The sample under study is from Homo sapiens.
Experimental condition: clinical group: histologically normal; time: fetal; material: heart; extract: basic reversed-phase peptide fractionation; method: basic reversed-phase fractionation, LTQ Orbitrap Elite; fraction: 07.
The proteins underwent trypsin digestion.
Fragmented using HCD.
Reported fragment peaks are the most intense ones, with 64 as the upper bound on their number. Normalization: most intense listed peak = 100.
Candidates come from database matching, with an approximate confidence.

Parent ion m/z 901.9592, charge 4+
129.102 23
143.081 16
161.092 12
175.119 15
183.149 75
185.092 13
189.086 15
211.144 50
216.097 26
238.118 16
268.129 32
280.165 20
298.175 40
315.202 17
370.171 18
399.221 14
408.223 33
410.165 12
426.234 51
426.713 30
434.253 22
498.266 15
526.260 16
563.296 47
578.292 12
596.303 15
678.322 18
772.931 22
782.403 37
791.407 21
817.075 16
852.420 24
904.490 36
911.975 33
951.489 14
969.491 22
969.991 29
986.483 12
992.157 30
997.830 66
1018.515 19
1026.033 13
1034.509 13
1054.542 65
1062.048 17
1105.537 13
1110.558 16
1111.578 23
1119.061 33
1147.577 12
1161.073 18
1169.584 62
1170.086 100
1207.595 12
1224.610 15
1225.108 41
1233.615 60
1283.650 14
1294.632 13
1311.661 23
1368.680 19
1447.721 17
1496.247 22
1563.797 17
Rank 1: STPLSQPSANGVQTEGLDYDRLKQDILDEMRK
Confidence: fairly high
Chemical formula: C152H250N44O55S
Theoretical neutral mass: 3603.7839 Da
Cleavages seen: 19 of 31
Taxon: Homo sapiens
Neutral mass: 3603.808 Da
Fragment matches: y3 (434.253) | y4 (563.296) | y5 (678.322) | y6 (791.407) | y7 (904.490) | y9 (1147.577) | y12 2+ (772.931) | y14 2+ (911.975) | y15 2+ (969.491) | y16 2+ (1026.033) | y17 2+ (1054.542) | y18 2+ (1119.061) | y19 2+ (1169.584) | y20 2+ (1233.615) | y22 2+ (1311.661) | y25 2+ (1447.721) | y26 2+ (1496.247) | y26 3+ (997.830) | b2 (189.086) | b4 (399.221) | b14 (1368.680) | y1-H2O (129.102) | y18-NH3 2+ (1110.558) | y19-NH3 2+ (1161.073) | y20-H2O 2+ (1224.610) | y20-NH3 2+ (1225.108) | b3-H2O (268.129) | b6-H2O (596.303) | a2 (161.092) | int. PL-CO (183.149) | int. PS (185.092) | int. PL (211.144) | int. SQ (216.097) | int. PLS-H2O (280.165) | int. PLS (298.175) | int. PSAN (370.171) | int. PLSQ (426.234) | int. PSANGV (526.260) | y15 2+ M+1 (969.991) | y19 2+ M+1 (1170.086)